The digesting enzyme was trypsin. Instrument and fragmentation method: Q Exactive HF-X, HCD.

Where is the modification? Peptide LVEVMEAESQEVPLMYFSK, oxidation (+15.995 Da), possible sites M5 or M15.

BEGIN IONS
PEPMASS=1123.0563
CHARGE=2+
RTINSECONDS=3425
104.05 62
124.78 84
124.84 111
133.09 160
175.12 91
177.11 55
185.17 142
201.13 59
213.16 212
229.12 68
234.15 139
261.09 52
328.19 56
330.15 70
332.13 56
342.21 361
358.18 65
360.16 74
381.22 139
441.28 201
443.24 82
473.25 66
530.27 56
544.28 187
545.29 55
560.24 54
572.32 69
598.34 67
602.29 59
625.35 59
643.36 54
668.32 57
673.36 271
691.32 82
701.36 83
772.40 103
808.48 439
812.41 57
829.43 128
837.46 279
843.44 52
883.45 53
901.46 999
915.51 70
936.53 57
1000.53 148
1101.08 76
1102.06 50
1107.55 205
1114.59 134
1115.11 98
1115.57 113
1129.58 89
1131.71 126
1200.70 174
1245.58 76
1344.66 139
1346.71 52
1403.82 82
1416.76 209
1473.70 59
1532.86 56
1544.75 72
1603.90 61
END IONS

LVEVMEAESQEVPLM[+15.9949]YFSK, with M15 as the site. Judged by y7 at 901.46, y8 at 1000.53 and y11 at 1344.66, the fit is to M15 and not to M5.

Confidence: very strong
Peak annotations:
- imm M, 104.05
- a2, 185.17
- b2, 213.16
- y2, 234.15
- ME internal, 261.09
- VEV internal, 328.19
- MEA internal, 332.13
- b3, 342.21
- PLM[+15.9949] internal, 358.18
- EVM internal, 360.16
- y3, 381.22
- b4, 441.28
- y4, 544.28
- b5, 572.32
- PLM[+15.9949]YF internal, 668.32
- a6, 673.36
- y5, 691.32
- b6, 701.36
- b7, 772.40
- y7-64, 837.46
- y7-18, 883.45
- y7, 901.46
- y8-64, 936.53
- y8, 1000.53
- y9, 1129.58
- b11, 1245.58
- y11, 1344.66
- y12, 1473.70
- y13, 1544.75